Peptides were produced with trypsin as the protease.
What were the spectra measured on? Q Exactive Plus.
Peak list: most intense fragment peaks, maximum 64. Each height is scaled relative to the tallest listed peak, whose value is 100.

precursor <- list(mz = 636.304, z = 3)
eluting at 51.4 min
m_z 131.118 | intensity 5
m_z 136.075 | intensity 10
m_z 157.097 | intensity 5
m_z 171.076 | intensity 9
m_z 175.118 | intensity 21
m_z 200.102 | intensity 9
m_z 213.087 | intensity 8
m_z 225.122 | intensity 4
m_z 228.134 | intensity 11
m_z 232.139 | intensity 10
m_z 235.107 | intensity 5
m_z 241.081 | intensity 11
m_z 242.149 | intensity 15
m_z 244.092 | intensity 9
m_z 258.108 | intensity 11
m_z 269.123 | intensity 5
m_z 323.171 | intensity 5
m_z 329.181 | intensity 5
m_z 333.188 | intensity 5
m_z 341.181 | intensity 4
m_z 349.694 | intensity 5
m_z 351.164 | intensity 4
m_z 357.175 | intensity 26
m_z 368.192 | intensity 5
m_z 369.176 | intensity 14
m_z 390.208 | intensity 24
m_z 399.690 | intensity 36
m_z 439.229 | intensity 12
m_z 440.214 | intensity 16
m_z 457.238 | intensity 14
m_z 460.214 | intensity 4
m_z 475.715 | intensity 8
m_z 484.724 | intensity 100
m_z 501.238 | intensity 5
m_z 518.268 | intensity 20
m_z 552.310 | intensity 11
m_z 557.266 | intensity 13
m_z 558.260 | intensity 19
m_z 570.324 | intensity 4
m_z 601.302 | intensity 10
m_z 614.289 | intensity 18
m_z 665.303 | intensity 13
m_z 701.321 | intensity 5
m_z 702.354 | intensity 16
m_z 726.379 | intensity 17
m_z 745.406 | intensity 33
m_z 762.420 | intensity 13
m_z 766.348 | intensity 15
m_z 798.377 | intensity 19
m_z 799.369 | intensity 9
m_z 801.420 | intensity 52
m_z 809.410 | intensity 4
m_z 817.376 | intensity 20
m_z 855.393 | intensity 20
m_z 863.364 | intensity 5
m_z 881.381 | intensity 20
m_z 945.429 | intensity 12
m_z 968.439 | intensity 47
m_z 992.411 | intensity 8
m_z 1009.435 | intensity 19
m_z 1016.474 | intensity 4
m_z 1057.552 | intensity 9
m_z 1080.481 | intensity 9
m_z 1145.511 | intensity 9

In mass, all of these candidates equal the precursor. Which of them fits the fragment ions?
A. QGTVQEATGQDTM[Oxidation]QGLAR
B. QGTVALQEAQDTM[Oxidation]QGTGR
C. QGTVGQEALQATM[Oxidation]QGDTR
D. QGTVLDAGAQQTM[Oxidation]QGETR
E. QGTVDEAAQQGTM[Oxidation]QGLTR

(B)

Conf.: 0.99
Annotation:
175.118  y1
232.139  y2
269.123  b3-18
329.181  internal GTVA
333.188  y3
368.192  b4-18
369.176  b4-17
390.208  y4
439.229  b5-18
440.214  b5-17
457.238  b5
501.238  y5-17
518.268  y5
552.310  b6-18
570.324  b6
601.302  y6-64
665.303  y6
702.354  y7-64
766.348  y7
809.410  b8-18
817.376  y8-64
863.364  y8-18
881.381  y8
992.411  y9-17
1009.435  y9
1016.474  y10-64
1080.481  y10
1145.511  y11-64